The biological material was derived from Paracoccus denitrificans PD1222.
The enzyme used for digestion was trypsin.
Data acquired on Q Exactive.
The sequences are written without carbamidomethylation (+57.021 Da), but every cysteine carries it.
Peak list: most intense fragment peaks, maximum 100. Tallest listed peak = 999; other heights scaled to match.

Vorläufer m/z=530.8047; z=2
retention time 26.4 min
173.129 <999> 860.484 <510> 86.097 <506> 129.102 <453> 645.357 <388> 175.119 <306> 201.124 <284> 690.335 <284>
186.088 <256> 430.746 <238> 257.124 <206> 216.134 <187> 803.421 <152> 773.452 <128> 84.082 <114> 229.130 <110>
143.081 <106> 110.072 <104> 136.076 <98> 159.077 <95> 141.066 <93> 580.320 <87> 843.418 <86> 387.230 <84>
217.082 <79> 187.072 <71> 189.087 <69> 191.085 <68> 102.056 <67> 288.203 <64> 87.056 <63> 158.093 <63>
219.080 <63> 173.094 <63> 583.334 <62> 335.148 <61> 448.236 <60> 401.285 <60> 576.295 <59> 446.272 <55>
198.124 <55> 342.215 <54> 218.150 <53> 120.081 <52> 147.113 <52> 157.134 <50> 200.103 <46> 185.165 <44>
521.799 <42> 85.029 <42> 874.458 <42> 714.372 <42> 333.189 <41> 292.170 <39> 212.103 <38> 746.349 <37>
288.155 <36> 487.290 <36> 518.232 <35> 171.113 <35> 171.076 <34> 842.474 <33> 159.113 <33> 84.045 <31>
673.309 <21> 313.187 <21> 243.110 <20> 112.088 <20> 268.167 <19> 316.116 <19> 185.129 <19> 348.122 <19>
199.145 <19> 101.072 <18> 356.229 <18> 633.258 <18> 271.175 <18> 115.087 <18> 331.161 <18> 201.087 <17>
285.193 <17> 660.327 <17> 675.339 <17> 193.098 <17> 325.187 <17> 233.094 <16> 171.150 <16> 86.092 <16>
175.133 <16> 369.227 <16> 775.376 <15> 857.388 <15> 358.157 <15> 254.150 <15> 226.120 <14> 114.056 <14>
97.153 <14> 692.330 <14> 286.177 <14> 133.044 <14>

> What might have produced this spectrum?
SLSKDELIR
Posterior probability: 0.99

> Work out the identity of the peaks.
84.045 is imm. E-H2O; 84.082 is imm. K-NH3; 86.097 is imm. L/I; 102.056 is imm. E; 112.088 is imm. R-NH3; 158.093 is y1-NH3; 173.129 is a2; 175.119 is y1; 198.124 is internal-SK-H2O; 201.124 is b2; 216.134 is internal-SK; 271.175 is y2-NH3; 288.155 is b3; 288.203 is y2; 331.161 is internal-SKD; 387.230 is y6++; 401.285 is y3; 430.746 is y7++; 487.290 is y8++; 521.799 is parent-H2O++; 645.357 is y5; 660.327 is b6; 773.452 is y6; 842.474 is y7-H2O; 860.484 is y7

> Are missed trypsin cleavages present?
Cleavage was missed after K4, for a total of 1.

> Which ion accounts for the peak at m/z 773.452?
Identity of m/z 773.452: y6 - the last 6 residues (KDELIR), charge 1+.

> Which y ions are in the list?
y1, y2, y3, y5, y6, y7 and y8.

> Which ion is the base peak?
m/z 173.129 is a2: the first 2 residues (SL), charge 1+, minus CO.